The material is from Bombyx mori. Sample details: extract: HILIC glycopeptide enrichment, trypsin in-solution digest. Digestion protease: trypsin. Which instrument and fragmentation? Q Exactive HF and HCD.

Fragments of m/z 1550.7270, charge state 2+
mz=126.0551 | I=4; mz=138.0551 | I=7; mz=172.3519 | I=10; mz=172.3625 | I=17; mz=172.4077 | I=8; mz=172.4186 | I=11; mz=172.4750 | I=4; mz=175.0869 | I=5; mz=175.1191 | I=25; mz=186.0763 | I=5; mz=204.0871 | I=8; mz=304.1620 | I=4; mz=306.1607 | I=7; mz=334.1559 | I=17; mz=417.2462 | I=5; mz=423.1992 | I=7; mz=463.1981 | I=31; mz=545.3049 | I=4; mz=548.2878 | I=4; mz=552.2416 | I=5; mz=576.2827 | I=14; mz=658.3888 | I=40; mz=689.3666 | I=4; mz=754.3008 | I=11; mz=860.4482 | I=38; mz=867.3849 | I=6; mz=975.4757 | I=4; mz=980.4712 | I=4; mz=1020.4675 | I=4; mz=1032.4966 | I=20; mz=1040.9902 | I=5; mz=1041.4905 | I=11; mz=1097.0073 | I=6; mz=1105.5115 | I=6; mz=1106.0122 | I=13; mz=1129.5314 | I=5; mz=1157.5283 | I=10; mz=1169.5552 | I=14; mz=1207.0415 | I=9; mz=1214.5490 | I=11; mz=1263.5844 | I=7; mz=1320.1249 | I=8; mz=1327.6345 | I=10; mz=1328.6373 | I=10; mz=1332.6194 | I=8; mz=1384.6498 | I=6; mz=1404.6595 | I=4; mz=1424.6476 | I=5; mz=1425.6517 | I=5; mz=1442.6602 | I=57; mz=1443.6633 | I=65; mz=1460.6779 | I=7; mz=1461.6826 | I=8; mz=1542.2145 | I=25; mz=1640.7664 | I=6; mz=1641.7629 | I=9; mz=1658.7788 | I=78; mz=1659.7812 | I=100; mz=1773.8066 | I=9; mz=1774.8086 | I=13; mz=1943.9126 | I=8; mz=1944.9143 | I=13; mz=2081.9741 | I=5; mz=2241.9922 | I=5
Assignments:
* 175.1191 = y1+
* 304.1620 = y2+
* 306.1607 = a2+
* 334.1559 = b2+
* 417.2462 = y3+
* 423.1992 = int. HGID
* 463.1981 = b3+
* 545.3049 = y4+
* 548.2878 = a4+
* 576.2827 = b4+
* 658.3888 = y5+
* 689.3666 = b5+
* 860.4482 = y7+
* 975.4757 = y8+
* 1020.4675 = b8+
* 1032.4966 = y9+
* 1040.9902 = y19++
* 1041.4905 = y19++ M+1
* 1097.0073 = y20-NH3++
* 1105.5115 = y20++
* 1106.0122 = y20++ M+1
* 1129.5314 = a9+
* 1157.5283 = b9+
* 1169.5552 = y10+
* 1214.5490 = b10+
* 1327.6345 = b11+
* 1328.6373 = b11+ M+1
* 1332.6194 = y11+
* 1424.6476 = b12-H2O+
* 1425.6517 = b12-H2O+ M+1
* 1442.6602 = b12+
* 1443.6633 = y13-NH3+
* 1460.6779 = y13+
* 1461.6826 = y13+ M+1
* 1542.2145 = prec-NH3++
* 1640.7664 = b14+
* 1641.7629 = y15-NH3+
* 1658.7788 = y15+
* 1659.7812 = y15+ M+1
* 1773.8066 = y16+
* 1774.8086 = y16+ M+1
* 1943.9126 = y18+
* 1944.9143 = y18+ M+1
Rank 1: FWEIISDEHGIDPTGAYHGDSDLQLER (prob. 99%)
Chemical formula: C137H198N36O47; Calculated monoisotopic mass: 3099.4210 Da; Error: +5.9 ppm; Matched intensity: 83%; Precursor neutral mass: 3099.439 Da